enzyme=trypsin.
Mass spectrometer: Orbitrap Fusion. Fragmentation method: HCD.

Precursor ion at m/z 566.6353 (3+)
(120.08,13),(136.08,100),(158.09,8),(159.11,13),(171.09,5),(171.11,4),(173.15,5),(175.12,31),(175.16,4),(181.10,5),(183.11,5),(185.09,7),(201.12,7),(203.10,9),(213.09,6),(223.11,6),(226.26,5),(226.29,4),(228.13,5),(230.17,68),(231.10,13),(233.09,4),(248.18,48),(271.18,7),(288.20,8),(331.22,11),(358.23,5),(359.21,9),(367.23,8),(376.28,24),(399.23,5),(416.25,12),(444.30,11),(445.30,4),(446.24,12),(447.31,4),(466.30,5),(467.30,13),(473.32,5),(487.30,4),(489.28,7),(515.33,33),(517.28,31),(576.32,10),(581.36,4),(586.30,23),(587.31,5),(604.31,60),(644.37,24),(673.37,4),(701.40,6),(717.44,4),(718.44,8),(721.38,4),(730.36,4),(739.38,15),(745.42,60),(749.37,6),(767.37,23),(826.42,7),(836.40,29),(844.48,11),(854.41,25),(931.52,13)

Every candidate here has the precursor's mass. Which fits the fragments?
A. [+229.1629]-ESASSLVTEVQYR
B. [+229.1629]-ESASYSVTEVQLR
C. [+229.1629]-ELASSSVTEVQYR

Final answer: B, [+229.1629]-ESASYSVTEVQLR. Match counts for b and y ions: 5 for A, 14 for B and 2 for C.

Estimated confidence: 99%
Peak identities: 175.12 is y1; 288.20 is y2; 416.25 is y3; 515.33 is y4; 644.37 is y5; 745.42 is y6; 844.48 is y7; 931.52 is y8; 359.21 is b1; 446.24 is b2; 517.28 is b3; 604.31 is b4; 767.37 is b5; 854.41 is b6; 158.09 is y1-NH3; 271.18 is y2-NH3; 399.23 is y3-NH3; 586.30 is b4-H2O; 749.37 is b5-H2O; 836.40 is b6-H2O; 331.22 is a1; 489.28 is a3; 576.32 is a4; 739.38 is a5; 183.11 is VT-H2O internal; 201.12 is VT internal; 203.10 is TE-CO internal; 213.09 is TE-H2O internal; 228.13 is VQ internal; 231.10 is TE internal; 136.08 is imm(Y); 230.17 is tag ion